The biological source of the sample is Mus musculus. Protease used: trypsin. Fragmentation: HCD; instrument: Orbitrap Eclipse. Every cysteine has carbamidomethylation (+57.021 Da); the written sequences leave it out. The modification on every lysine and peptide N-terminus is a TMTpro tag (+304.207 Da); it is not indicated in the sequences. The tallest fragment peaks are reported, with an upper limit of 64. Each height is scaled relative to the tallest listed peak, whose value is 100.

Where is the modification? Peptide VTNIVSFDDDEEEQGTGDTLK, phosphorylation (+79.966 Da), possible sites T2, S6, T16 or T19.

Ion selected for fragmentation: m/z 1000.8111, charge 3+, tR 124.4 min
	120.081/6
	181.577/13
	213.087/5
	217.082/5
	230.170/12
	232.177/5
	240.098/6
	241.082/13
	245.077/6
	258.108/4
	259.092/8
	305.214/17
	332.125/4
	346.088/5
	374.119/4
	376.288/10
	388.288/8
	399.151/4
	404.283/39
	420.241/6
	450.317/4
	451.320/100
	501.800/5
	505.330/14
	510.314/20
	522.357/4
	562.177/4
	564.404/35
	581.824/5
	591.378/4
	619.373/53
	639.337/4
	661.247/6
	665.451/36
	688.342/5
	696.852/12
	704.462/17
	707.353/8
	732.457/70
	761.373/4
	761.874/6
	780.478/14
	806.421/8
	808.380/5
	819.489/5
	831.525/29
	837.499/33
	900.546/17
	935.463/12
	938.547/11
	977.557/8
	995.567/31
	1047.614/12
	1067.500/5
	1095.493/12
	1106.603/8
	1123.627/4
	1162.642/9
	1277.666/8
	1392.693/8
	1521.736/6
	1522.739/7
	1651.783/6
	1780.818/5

A fit to b3+ at 619.373, b4+ at 732.457 and b5+ at 831.525 is obtained with S6 and not with T2. The signal assigned to y6+ at 938.547, y7+ at 995.567 and y8+ at 1123.627 is compatible with S6 and not with T16. y3+ at 665.451, y5+ at 837.499 and y7+ at 995.567: consistent with S6, not with T19. Modification site S6, peptide VTNIVS(ph)FDDDEEEQGTGDTLK.

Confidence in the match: very high
Matched peaks: 120.081 [immonium F]; 217.082 [internal DT]; 240.098 [internal EQ-H2O]; 241.082 [internal EE-H2O]; 245.077 [internal DE]; 258.108 [internal EQ]; 259.092 [internal EE]; 305.214 [tag ion]; 346.088 [internal DDD]; 374.119 [internal DEE]; 376.288 [a1+]; 404.283 [b1+]; 451.320 [y1+]; 505.330 [b2+]; 564.404 [y2+]; 591.378 [a3+]; 619.373 [b3+]; 665.451 [y3+]; 704.462 [a4+]; 732.457 [b4+]; 780.478 [y4+]; 819.489 [y5-H2O+]; 831.525 [b5+]; 837.499 [y5+]; 900.546 [b6-H3PO4+]; 938.547 [y6+]; 977.557 [y7-H2O+]; 995.567 [y7+]; 1047.614 [b7-H3PO4+]; 1106.603 [y8-NH3+]; 1123.627 [y8+]; 1162.642 [b8-H3PO4+]; 1277.666 [b9-H3PO4+]; 1392.693 [b10-H3PO4+]; 1521.736 [b11-H3PO4+]; 1522.739 [b11-H3PO4+ iso1]